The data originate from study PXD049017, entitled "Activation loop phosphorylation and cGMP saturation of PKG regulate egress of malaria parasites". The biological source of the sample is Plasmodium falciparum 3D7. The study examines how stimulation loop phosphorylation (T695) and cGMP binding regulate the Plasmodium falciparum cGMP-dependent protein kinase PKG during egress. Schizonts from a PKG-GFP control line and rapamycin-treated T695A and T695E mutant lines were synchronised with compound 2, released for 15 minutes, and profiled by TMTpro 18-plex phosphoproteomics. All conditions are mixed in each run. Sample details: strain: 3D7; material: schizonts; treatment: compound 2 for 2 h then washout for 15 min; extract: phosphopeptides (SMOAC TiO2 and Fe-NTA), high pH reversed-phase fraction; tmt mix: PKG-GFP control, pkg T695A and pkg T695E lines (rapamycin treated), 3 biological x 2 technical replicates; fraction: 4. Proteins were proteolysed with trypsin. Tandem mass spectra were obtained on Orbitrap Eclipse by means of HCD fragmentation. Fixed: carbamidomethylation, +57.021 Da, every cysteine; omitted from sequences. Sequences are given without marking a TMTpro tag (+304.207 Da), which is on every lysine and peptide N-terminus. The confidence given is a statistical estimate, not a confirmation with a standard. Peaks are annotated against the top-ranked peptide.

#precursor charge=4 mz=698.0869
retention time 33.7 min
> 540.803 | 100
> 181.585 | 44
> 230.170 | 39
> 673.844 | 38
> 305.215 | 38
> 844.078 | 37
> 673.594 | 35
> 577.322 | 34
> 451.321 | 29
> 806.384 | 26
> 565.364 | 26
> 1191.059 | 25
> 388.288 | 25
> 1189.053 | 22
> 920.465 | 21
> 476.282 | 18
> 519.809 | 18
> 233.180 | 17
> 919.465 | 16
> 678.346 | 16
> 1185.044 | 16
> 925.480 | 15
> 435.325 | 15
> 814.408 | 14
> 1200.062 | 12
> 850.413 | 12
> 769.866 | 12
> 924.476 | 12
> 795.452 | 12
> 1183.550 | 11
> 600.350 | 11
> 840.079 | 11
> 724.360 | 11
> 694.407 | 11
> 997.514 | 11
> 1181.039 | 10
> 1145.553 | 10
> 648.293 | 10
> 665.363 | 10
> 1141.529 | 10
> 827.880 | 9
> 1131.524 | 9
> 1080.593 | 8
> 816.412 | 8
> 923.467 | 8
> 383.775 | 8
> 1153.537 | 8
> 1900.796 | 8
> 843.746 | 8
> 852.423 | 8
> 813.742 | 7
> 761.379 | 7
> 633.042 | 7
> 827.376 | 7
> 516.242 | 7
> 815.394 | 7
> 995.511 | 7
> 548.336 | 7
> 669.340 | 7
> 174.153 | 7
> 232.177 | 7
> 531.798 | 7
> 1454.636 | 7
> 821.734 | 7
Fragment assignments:
m/z 451.32: y1
m/z 565.36: y2
m/z 694.41: y3
m/z 795.45: y4
m/z 476.28: y5^2
m/z 1080.59: y6
m/z 540.80: y6^2
m/z 519.81: b4^2
m/z 577.32: b5^2
m/z 548.34: y2-17
m/z 531.80: y6-18^2
m/z 769.87: y10-98^2
m/z 827.38: y11-98^2
m/z 806.38: b9-98^2
m/z 673.59: prec-98^4
m/z 516.24: int ERTE
m/z 305.22: tag ion
m/z 673.84: prec-98^4 M+1
m/z 827.88: y11-98^2 M+1
Putative peptide: GKEDDCS[Phospho]NDERTENK, near certain, 99%
Mods: phosphorylation on S7; Elemental formula: C91[13C]21H185N26[15N]6O45PS; Calculated monoisotopic mass: 2788.3157 Da; Matched intensity: 43%; Backbone bonds with an ion: 8 of 14; Measured neutral mass: 2788.318 Da; Residues the ladder does not order: G1-D4, C6-D9